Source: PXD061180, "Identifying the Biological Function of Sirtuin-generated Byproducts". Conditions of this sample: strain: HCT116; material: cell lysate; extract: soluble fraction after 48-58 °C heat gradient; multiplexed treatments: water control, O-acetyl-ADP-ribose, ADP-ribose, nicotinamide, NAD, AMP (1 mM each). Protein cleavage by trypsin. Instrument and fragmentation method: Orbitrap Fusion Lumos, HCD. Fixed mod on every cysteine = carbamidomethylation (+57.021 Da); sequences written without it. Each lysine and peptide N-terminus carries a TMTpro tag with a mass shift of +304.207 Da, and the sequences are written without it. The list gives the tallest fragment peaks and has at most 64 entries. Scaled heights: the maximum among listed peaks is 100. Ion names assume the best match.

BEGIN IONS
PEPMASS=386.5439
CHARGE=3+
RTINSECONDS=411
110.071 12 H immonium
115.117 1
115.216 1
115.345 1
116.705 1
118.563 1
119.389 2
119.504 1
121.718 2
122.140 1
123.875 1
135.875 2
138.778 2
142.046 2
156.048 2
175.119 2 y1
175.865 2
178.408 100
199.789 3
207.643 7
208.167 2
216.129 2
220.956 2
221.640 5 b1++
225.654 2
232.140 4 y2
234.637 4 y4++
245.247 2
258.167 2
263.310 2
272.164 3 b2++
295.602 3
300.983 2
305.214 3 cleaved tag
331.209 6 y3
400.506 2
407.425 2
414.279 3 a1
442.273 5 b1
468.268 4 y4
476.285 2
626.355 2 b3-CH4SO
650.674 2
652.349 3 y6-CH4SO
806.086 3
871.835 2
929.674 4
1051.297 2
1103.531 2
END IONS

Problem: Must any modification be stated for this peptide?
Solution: Yes, the peptide is modified: oxidation on M3.

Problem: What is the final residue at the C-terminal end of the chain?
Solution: Arginine [R].

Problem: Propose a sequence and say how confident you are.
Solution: HTM[Oxidation]HVGR [99%]

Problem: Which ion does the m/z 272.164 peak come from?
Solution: Peak m/z 272.164 -> b2++: the first 2 residues (HT), charge 2+.

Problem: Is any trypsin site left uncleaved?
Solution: None present.